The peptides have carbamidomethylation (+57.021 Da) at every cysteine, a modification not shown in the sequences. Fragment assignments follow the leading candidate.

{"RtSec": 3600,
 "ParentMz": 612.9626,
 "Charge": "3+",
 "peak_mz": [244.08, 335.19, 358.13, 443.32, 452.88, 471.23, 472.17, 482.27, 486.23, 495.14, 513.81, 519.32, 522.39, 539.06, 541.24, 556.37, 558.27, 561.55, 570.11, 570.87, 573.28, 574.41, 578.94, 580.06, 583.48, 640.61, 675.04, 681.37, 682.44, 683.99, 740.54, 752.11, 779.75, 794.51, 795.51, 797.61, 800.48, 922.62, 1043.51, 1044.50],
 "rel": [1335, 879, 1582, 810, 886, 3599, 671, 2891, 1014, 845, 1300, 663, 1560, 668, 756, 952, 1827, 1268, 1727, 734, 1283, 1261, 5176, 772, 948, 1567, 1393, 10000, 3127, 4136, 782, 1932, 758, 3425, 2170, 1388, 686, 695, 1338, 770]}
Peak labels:
335.19 → y3 +STK
482.27 → y4 +F
681.37 → y6 +AQ
794.51 → y7 +L
922.62 → y8 +Q
519.32 → y9++ +D
583.48 → y10++ +Q
640.61 → y11++ +N
683.99 → y12++ +S
740.54 → y13++ +L
797.61 → y14++ +N
244.08 → b2 +DQ
358.13 → b3 +N
471.23 → b4 +L
558.27 → b5 +S
800.48 → b7 +NQ
1043.51 → b9 +DQ
522.39 → b9++
578.94 → b10++ +L
752.11 → b13++ +AQF
452.88 → y8-H2O++
675.04 → y12-H2O++
541.24 → b5-NH3
472.17 → b4 M+1
682.44 → y6 M+1
1044.50 → b9 M+1
Call: DQNLSNQDQLAQFSTK
Confidence: confident, 99%
PTMs: none; Chemical formula: C76H121N23O30; Calculated monoisotopic mass: 1835.8650 Da; Precursor mass error: +0.5 ppm; Cleavages seen: 11 of 15; Protein: Uncharacterized protein (mhp493, Q600G2); Precursor neutral mass: 1835.866 Da; Order taken from the database: D1-Q2, A11-Q12, S14-K16

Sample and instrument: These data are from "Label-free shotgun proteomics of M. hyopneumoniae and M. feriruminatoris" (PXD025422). Species listed for the study: Mesomycoplasma hyopneumoniae 232 and Mycoplasma feriruminatoris. Sample conditions: strain: 232; material: cells; medium: Hayflick medium without glucose with 0.5% sodium pyruvate; time: 48 h growth. Protease for the digest: trypsin. Measured on LTQ Orbitrap Velos (CID). Expect fragment mass errors of up to 0.5 m/z.